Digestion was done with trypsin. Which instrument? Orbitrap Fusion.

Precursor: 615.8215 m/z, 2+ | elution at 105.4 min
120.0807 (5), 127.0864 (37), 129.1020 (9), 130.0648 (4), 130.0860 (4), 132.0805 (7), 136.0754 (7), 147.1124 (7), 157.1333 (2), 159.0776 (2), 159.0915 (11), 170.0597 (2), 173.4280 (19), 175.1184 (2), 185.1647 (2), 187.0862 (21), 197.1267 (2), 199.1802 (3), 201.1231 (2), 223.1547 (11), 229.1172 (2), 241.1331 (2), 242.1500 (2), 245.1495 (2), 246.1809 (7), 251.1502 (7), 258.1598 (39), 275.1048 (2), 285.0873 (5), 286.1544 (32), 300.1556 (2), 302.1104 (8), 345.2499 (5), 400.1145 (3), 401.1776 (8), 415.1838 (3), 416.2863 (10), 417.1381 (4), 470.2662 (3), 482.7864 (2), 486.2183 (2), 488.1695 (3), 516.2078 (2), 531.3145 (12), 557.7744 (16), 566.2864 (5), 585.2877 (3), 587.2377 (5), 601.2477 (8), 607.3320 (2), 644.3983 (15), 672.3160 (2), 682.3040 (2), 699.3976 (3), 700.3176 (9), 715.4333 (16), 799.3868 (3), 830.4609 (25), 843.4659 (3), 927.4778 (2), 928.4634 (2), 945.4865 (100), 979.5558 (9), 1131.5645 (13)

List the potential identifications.
VWDDAIDAVVK, confident

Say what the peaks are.
y1-H2O = 129.1020 | y1-NH3 = 130.0860 | y1 = 147.1124 | imm W = 159.0915 | ID-CO internal = 201.1231 | ID internal = 229.1172 | y2 = 246.1809 | a2 = 258.1598 | b2 = 286.1544 | DAI internal = 300.1556 | WD internal = 302.1104 | y3 = 345.2499 | b3 = 401.1776 | DDAI internal = 415.1838 | y4 = 416.2863 | WDD internal = 417.1381 | b4 = 516.2078 | y5 = 531.3145 | y10-NH3++ = 557.7744 | y10++ = 566.2864 | y6 = 644.3983 | y7 = 715.4333 | y8 = 830.4609 | y9-H2O = 927.4778 | y9-NH3 = 928.4634 | y9 = 945.4865 | y10 = 1131.5645

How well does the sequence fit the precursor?
From the calculated m/z, 615.8219, an error of -0.6 ppm follows.

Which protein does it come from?
RbsD/FucU domain-containing protein (WMQ36_21610, A0ABV1DB14, Enterocloster hominis), residues 92 to 102.